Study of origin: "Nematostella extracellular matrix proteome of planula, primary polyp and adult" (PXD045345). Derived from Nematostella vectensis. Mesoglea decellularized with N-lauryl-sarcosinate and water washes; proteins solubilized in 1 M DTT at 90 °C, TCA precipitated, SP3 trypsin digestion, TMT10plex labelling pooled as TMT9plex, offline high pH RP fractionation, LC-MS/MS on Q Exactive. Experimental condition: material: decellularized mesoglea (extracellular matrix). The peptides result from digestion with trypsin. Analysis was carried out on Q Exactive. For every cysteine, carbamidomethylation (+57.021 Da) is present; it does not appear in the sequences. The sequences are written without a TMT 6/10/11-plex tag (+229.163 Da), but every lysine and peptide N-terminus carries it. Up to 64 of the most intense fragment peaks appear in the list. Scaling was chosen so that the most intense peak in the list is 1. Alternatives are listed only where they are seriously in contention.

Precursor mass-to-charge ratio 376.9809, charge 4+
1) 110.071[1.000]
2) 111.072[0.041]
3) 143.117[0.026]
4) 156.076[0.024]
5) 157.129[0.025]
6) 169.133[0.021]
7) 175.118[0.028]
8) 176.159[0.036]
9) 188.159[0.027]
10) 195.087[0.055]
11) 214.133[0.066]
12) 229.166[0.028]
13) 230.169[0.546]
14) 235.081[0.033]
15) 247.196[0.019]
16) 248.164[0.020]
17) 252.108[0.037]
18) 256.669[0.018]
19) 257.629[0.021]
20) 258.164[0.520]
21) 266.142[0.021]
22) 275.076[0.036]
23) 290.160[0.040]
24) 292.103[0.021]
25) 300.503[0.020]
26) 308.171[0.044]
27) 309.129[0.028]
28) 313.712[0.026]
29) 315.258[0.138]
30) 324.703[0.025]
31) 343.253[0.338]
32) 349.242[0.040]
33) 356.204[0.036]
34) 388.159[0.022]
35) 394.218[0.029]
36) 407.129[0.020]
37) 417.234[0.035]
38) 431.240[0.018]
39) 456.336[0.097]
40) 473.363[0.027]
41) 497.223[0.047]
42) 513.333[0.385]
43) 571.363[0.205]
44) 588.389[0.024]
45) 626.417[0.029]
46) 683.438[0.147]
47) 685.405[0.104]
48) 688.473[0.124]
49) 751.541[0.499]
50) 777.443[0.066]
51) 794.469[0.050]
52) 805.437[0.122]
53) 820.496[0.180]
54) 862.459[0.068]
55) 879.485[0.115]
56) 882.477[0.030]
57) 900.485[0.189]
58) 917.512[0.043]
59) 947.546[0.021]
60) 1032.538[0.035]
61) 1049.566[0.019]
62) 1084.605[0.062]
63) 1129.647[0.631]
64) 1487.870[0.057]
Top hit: LLDNHGLHK [99%]
Modifications: only the fixed ones | Precursor mass error: +1.2 ppm | Explained intensity: 55% | Backbone bonds with an ion: 7 of 8 | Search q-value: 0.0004 | Protein's organism: Nematostella vectensis | Precursor neutral mass: 1503.894 Da | Order not shown by the fragments: H8-K9
Matched peaks:
- imm H, 110.071
- HG internal, 195.087
- tag ion, 230.169
- NH internal, 252.108
- HGL internal, 308.171
- NHG internal, 309.129
- y3^2+, 313.712
- a1, 315.258
- b1, 343.253
- b6-18^2+, 431.240
- b2, 456.336
- y2, 513.333
- b3, 571.363
- y3, 626.417
- y4, 683.438
- b4, 685.405
- b5-17, 805.437
- y5, 820.496
- b6-17, 862.459
- b6, 879.485
- y6-17, 917.512
- y7-17, 1032.538
- y7, 1049.566